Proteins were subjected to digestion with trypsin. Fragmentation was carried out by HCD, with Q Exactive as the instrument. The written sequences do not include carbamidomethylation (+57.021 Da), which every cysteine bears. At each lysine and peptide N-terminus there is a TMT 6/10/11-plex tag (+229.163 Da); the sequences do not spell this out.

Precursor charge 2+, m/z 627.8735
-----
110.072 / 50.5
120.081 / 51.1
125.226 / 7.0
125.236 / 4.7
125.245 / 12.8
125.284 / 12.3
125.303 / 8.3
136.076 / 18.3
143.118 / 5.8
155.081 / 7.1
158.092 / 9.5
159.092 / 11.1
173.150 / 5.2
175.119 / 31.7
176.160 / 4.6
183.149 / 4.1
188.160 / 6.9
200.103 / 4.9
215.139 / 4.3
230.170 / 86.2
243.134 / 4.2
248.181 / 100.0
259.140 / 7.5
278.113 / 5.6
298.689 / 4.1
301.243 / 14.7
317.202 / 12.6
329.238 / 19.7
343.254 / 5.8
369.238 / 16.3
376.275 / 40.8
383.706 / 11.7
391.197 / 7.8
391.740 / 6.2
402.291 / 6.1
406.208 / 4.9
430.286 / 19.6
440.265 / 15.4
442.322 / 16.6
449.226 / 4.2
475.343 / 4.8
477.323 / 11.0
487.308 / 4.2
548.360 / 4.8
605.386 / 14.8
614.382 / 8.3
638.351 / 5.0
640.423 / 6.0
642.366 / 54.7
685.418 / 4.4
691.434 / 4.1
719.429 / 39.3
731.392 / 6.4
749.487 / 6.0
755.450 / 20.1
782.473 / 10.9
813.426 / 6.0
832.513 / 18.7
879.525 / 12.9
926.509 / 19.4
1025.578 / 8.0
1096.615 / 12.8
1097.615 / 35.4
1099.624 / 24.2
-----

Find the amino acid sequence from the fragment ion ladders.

Taking the precursor at m/z 627.8735 with its charge of 2+, we get a neutral mass of 1253.732 Da.

y fragments, read from the C-terminus, starting with one water and one proton (19.018):
y1 175.119: +156.101 = R
y ion 813.426: +638.307 = a stretch that the mass alone does not identify
y ion 926.509: +113.083 = L/I
What remains between the final y ion and the whole peptide (MH+)? 328.23 = V with the terminal +229.16

b-ion ladder, read starting at the N-terminus, from a single proton (1.007):
b1 329.238: +328.231 = V with the terminal +229.16
b2 442.322: +113.084 = L/I
b3 605.386: +163.064 = Y
b4 719.429: +114.043 = N
b5 832.513: +113.084 = L/I
Mass difference, last b ion to MH+ minus H2O: 404.22 = a stretch that the mass alone does not identify

Between the cleavages of b 832.513 and y 175.119, by the precursor mass: 248.12 = tentatively F + T, order unknown

These singly charged ions give only part of the sequence: VLYNL<248.12>R. Any L could be I.

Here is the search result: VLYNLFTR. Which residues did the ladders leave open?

248.12 = FT (calculated 248.116)
Whole peptide: calculated 1253.733 Da, measured 1253.732.

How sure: firm
Peak assignments: 175.119 is y1; 813.426 is y6; 926.509 is y7; 329.238 is b1; 442.322 is b2; 605.386 is b3; 719.429 is b4; 832.513 is b5; 158.092 is y1-NH3; 259.140 is y2-NH3; 406.208 is y3-NH3; 301.243 is a1; 691.434 is a4; 391.197 is int(LYN); 120.081 is imm(F); 136.076 is imm(Y); 230.170 is whole tag